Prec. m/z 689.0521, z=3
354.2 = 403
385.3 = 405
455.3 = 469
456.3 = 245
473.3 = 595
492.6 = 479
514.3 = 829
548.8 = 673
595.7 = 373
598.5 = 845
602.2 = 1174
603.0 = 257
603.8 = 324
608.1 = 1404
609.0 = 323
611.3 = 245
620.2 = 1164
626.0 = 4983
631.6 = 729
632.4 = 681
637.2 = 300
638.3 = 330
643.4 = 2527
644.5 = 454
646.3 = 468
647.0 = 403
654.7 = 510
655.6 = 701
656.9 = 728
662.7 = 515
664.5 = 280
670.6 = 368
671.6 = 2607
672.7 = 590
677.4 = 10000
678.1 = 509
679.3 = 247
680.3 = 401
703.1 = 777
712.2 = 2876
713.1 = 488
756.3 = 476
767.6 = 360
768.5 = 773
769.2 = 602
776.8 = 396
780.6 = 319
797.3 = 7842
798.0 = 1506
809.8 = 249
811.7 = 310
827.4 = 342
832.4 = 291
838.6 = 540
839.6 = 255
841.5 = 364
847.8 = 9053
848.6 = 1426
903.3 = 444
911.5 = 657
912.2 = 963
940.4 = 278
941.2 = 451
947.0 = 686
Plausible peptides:
1) GDAQTGINIVLRALEEPIR [0.99]
Matched intensity: 41% | Protein match: Chaperonin GroEL (groEL, P28598) | Protein positions: 431-449 | Protein's organism: Bacillus subtilis | Observed mass: 2064.134 Da | Order taken from the database: G1-A3, G6-I9, V10-R12, A13-E15, P17-R19
Fragment annotation: 385.3: y3; 473.3: b5; 514.3: y4; 598.5: y10²⁺; 602.2: y16-H2O³⁺; 608.1: y16³⁺; 620.2: b12²⁺; 643.4: y5 or b7; 712.2: y12²⁺ or b14²⁺; 797.3: y14²⁺; 827.4: y7; 847.8: y15²⁺

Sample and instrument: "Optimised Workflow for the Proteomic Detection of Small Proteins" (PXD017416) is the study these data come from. In terms of species, the sample is from Bacillus subtilis subsp. subtilis str. 168. The enzyme used for digestion was trypsin. Fragmentation: CID. Fragment masses are of low resolution, good to about 0.5 m/z.